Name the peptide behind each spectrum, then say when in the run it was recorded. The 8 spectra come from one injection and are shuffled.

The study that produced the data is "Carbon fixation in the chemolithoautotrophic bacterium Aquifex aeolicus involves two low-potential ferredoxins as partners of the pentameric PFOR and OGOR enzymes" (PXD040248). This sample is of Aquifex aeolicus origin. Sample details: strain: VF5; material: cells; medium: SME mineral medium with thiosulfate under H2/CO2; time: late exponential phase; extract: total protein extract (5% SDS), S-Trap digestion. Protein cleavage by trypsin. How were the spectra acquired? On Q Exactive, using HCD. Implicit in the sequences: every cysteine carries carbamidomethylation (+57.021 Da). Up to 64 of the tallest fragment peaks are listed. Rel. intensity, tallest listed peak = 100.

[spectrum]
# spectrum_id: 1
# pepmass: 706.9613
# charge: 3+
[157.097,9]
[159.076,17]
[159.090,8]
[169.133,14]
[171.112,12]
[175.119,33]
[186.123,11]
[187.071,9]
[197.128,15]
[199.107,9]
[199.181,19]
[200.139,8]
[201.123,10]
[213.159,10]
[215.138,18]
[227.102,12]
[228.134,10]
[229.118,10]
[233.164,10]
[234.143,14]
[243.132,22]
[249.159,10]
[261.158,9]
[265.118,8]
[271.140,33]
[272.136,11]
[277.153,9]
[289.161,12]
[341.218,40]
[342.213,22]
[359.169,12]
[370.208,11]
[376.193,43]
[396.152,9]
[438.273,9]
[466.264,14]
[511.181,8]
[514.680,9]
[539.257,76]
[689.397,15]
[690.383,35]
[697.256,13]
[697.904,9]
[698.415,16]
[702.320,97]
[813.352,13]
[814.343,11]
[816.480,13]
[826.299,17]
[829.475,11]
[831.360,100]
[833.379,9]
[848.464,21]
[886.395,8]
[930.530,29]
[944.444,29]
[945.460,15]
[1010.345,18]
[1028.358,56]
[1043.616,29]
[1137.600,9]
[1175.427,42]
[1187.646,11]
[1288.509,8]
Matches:
1. EEHDWESDFLEYYSNR - 99%
Annotated peaks:
159.090	W immonium
175.119	y1
215.138	int LE-CO
233.164	int FL-CO
243.132	int LE
261.158	int FL
272.136	y2-NH3
289.161	y2
359.169	y3-NH3
376.193	y3
396.152	b3
511.181	b4
514.680	b8 2+
539.257	y4
697.256	b5
702.320	y5
813.352	y6-H2O
814.343	y6-NH3
826.299	b6
831.360	y6
944.444	y7
1010.345	b8-H2O
1028.358	b8
1175.427	b9
1288.509	b10
tR = 132.9 min

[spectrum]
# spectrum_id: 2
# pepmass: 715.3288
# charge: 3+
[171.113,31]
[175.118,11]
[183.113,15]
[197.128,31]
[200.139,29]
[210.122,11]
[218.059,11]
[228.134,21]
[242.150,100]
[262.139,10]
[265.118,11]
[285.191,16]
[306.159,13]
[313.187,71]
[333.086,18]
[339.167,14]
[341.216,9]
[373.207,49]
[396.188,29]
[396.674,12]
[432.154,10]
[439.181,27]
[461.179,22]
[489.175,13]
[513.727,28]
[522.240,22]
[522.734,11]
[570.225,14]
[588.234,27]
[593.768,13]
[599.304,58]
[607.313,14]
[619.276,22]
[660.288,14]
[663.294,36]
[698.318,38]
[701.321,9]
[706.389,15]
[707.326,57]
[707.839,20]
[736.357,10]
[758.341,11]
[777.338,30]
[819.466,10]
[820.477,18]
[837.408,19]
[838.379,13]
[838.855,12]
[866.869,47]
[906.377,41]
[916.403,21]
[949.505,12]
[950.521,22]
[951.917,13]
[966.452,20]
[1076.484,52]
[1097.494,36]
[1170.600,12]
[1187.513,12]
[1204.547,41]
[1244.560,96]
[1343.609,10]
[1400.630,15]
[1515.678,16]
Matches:
1. AAVAVGCDGVFMETHPEPEK - 99%
Annotated peaks:
228.134	int AVG
242.150	b3
285.191	a4
313.187	b4
333.086	int GCD
341.216	int AVAV
373.207	y3
432.154	int VGCD
599.304	y5
736.357	y6
758.341	y13 2+
837.408	y7
866.869	y15 2+
916.403	y16 2+
951.917	y17 2+
966.452	y8
1097.494	y9
1244.560	y10
1515.678	y13
tR = 94.0 min

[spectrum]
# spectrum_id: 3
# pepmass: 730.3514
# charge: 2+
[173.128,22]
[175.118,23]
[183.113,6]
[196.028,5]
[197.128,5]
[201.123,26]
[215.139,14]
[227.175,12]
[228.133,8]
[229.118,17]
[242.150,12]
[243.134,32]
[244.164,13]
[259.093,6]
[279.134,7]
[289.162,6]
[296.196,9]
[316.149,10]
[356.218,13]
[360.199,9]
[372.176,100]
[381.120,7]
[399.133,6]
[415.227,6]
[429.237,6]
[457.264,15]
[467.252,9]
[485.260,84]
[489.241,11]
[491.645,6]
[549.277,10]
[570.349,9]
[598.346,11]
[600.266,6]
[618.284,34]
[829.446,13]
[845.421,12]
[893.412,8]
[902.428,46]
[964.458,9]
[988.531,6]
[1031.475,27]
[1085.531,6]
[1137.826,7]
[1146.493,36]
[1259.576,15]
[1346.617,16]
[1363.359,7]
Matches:
1. ISLDEGNIEEANR - 99%
Annotated peaks:
173.128	a2
175.118	y1
183.113	b2-H2O
201.123	b2
289.162	y2
296.196	b3-H2O
316.149	int SLD
360.199	y3
372.176	int IEE
429.237	b4
489.241	y4
618.284	y5
902.428	y8
1031.475	y9
1146.493	y10
1259.576	y11
1346.617	y12
tR = 84.2 min

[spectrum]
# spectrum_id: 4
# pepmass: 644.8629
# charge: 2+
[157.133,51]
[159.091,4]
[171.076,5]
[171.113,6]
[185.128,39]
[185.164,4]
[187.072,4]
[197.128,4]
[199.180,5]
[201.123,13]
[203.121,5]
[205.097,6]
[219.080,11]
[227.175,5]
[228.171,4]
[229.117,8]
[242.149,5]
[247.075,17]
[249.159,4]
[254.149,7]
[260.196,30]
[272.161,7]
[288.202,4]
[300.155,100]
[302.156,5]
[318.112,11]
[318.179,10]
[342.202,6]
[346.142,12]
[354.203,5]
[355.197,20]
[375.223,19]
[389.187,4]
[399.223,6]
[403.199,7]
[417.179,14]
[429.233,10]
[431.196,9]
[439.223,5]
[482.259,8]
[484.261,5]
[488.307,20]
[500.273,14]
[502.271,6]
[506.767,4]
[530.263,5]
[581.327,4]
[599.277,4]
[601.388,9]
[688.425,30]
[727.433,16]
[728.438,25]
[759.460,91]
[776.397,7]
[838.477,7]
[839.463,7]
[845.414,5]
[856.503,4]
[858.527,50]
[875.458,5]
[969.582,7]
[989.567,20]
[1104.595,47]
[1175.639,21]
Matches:
1. LADMVASILDIK - 99%
Annotated peaks:
157.133	a2
171.113	int VA
185.128	b2
187.072	int AD
199.180	int IL-CO
201.123	int SI
219.080	int DM-CO
227.175	int IL
229.117	int LD
247.075	int DM
260.196	y2
272.161	a3
300.155	b3
318.112	int ADM
342.202	int ILD
346.142	int DMV
375.223	y3
389.187	int MVAS
403.199	a4
417.179	int ADMV
429.233	int SILD
431.196	b4
488.307	y4
502.271	a5
530.263	b5
601.388	y5
688.425	y6
759.460	y7
858.527	y8
989.567	y9
1104.595	y10
1175.639	y11
tR = 136.9 min

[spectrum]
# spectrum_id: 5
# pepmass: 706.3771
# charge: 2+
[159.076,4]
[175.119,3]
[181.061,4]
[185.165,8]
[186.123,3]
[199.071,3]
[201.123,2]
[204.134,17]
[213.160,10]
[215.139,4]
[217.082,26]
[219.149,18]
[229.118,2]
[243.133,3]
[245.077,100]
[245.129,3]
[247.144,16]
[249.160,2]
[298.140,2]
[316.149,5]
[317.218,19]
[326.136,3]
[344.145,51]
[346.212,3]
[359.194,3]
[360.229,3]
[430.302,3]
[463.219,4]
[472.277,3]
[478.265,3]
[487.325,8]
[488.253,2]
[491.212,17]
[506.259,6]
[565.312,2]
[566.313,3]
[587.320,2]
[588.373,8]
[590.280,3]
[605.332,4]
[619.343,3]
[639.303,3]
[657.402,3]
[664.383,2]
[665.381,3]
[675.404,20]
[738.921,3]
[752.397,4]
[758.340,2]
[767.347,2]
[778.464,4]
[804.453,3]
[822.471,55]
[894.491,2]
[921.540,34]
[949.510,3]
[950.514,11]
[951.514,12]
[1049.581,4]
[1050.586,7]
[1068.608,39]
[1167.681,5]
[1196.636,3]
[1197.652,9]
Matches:
1. DEVFVFSTGIIGK - 99%
Annotated peaks:
159.076	int TG
186.123	y2-H2O
201.123	int EV-CO
204.134	y2
217.082	a2
219.149	int VF-CO
229.118	int EV
245.077	b2
247.144	int VF
316.149	a3
317.218	y3
326.136	b3-H2O
344.145	b3
346.212	int VFV
359.194	int STGI
430.302	y4
463.219	a4
487.325	y5
491.212	b4
588.373	y6
590.280	b5
675.404	y7
804.453	y8-H2O
822.471	y8
921.540	y9
1068.608	y10
1167.681	y11
tR = 135.3 min

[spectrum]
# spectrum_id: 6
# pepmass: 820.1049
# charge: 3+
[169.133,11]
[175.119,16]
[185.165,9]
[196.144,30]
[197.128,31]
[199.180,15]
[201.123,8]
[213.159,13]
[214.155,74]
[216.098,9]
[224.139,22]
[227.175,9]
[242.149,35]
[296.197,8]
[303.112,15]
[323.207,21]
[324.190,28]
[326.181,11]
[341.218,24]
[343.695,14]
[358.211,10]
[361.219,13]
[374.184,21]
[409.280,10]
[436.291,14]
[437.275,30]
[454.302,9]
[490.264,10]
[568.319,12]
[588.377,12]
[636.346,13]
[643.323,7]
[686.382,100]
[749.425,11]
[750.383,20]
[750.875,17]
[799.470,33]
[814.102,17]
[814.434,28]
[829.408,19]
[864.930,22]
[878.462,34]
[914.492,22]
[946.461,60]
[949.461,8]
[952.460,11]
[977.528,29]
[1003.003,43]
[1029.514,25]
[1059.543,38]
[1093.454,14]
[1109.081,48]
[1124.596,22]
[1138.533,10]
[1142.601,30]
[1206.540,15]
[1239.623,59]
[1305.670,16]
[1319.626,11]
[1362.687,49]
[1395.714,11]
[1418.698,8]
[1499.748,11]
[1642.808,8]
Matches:
1. QIVLIYAGTHGYLDDIPVESVR - 99%
Annotated peaks:
169.133	int PV-CO
175.119	y1
185.165	int IV-CO
197.128	int PV
199.180	int LI-CO
213.159	int IV
214.155	a2
224.139	b2-H2O
227.175	int LI
242.149	b2
323.207	b3-H2O
324.190	b3-NH3
341.218	b3
343.695	y6 2+
361.219	y3
436.291	b4-H2O
437.275	b4-NH3
454.302	b4
490.264	y4
568.319	b11-H2O 2+
686.382	y6
750.383	y13 2+
799.470	y7
814.102	precursor-H2O 3+
814.434	precursor-NH3 3+
829.408	y15 2+
864.930	y16 2+
914.492	y8
946.461	y17 2+
1003.003	y18 2+
1029.514	y9
1059.543	y19 2+
1109.081	y20 2+
1124.596	y10-H2O
1142.601	y10
1305.670	y11
1362.687	y12
1499.748	y13
1642.808	b15-NH3
tR = 141.3 min

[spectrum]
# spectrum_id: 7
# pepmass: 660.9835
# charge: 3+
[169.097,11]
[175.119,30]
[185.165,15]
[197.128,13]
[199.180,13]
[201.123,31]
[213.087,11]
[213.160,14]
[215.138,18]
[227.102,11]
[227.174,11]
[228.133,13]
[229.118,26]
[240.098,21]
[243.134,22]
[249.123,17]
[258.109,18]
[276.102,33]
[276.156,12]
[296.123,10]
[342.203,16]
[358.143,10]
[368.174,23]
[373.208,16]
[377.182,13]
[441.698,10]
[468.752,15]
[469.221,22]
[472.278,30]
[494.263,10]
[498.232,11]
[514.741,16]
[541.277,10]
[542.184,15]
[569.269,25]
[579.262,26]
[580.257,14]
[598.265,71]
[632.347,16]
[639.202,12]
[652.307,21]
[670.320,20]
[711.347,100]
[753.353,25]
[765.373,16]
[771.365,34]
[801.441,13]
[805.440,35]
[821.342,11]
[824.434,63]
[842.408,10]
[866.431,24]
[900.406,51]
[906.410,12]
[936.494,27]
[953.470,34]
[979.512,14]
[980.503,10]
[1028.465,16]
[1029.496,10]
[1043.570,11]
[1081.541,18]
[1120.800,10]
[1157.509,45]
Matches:
1. RPEDATTEQEIIEMYR - 99%
Annotated peaks:
175.119	y1
199.180	int II-CO
215.138	int EI-CO
227.102	int PE
227.174	int II
240.098	int EQ-H2O
243.134	int EI
258.109	int EQ
377.182	b7-H2O 2+
441.698	b8-H2O 2+
469.221	y3
498.232	b4
514.741	b9 2+
541.277	y8 2+
569.269	b5
579.262	b10 2+
580.257	y4-H2O
598.265	y4
652.307	b6-H2O
670.320	b6
711.347	y5
753.353	b7-H2O
771.365	b7
824.434	y6
900.406	b8
953.470	y7
1028.465	b9
1081.541	y8
1157.509	b10
tR = 109.1 min

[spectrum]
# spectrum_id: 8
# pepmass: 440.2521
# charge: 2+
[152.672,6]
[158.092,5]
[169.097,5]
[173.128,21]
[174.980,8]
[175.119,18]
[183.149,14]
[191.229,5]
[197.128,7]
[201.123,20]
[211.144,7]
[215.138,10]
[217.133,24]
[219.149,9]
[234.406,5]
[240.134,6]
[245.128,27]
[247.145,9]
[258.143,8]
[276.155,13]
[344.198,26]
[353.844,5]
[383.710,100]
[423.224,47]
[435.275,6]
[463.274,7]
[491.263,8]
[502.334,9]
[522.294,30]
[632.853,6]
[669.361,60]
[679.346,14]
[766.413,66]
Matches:
1. IPFVFEK - 99%
Annotated peaks:
183.149	a2
211.144	b2
217.133	int PF-CO
219.149	int FV-CO
245.128	int PF
247.145	int FV
258.143	y2-H2O
276.155	y2
344.198	int PFV
383.710	y6 2+
423.224	y3
491.263	int PFVF
522.294	y4
669.361	y5
766.413	y6
tR = 102.0 min